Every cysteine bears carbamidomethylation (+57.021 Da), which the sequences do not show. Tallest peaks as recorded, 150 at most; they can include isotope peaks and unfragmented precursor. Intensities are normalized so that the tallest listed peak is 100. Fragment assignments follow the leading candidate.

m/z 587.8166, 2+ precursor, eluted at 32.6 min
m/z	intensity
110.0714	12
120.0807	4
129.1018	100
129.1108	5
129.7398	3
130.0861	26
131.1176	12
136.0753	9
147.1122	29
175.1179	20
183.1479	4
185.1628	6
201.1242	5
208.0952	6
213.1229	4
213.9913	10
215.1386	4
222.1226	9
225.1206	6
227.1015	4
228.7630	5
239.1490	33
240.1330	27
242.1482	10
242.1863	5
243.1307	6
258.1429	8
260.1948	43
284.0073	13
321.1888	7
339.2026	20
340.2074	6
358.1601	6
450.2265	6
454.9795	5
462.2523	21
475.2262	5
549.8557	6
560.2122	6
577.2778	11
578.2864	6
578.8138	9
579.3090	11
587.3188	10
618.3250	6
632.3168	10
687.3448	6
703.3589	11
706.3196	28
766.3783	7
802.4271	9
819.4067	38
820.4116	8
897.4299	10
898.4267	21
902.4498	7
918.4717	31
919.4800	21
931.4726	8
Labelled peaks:
- y1-H2O, 129.1018
- y1-NH3, 130.0861
- y1, 147.1122
- int LE-CO, 215.1386
- int LE-H2O, 225.1206
- b2-H2O, 239.1490
- b2-NH3, 240.1330
- y2-H2O, 242.1863
- int LE, 243.1307
- y2, 260.1948
- b3-NH3, 339.2026
- b3-NH3+i, 340.2074
- int LED, 358.1601
- y4, 462.2523
- y5, 577.2778
- y5+i, 578.2864
- prec-H2O^2, 578.8138
- y6, 706.3196
- y7, 819.4067
- y7+i, 820.4116
- b8-H2O, 897.4299
- y8, 918.4717
- y8+i, 919.4800
Call: QKVLEDSDLK
Assignment confidence: confident
Formula: C50H87N13O19
Backbone bonds with an ion: 7 of 9
Source protein: Endoplasmic reticulum chaperone BiP (HSPA5, P11021)
Residues: 343-352
Measured neutral mass: 1173.619 Da
Residues whose order the peaks leave open: Q1-K2, S7-D8

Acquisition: organism=Homo sapiens. The data were collected using HCD fragmentation.